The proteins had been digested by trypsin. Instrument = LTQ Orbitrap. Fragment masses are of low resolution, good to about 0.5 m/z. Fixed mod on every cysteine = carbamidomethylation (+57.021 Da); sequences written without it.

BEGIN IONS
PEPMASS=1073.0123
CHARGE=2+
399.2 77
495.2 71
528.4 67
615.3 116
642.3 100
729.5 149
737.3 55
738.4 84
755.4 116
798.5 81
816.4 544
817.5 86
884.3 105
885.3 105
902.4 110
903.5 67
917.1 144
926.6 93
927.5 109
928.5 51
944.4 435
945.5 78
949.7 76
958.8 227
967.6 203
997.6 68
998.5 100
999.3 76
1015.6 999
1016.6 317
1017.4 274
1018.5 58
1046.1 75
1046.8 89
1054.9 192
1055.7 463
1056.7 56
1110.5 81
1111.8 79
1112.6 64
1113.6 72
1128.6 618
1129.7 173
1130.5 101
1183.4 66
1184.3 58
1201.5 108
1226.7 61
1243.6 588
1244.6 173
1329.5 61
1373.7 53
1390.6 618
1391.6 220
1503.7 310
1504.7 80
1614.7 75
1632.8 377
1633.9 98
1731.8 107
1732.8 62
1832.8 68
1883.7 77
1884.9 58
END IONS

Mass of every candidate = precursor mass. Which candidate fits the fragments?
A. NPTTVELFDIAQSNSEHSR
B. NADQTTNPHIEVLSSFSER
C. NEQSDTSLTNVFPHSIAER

A - NPTTVELFDIAQSNSEHSR. In terms of matched b and y ions, the counts are 24 for A, 1 for B and 3 for C.

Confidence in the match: 99%
Identified fragments: 399.2 [y3+]; 495.2 [b5-H2O+]; 528.4 [y4+]; 615.3 [y5+]; 642.3 [b6+]; 729.5 [y6+]; 737.3 [b7-H2O+]; 738.4 [b7-NH3+]; 755.4 [b7+]; 816.4 [y7+]; 817.5 [y7+ iso1]; 902.4 [b8+]; 903.5 [b8+ iso1]; 917.1 [y16++]; 944.4 [y8+]; 945.5 [y8+ iso1]; 967.6 [y17++]; 997.6 [y9-H2O+]; 998.5 [y9-NH3+]; 999.3 [y9-NH3+ iso1]; 1015.6 [y9+]; 1016.6 [y9+ iso1]; 1110.5 [y10-H2O+]; 1113.6 [b10-NH3+]; 1128.6 [y10+]; 1129.7 [y10+ iso1]; 1201.5 [b11+]; 1243.6 [y11+]; 1244.6 [y11+ iso1]; 1373.7 [y12-NH3+]; 1390.6 [y12+]; 1391.6 [y12+ iso1]; 1503.7 [y13+]; 1504.7 [y13+ iso1]; 1614.7 [y14-H2O+]; 1632.8 [y14+]; 1633.9 [y14+ iso1]; 1731.8 [y15+]; 1732.8 [y15+ iso1]; 1832.8 [y16+]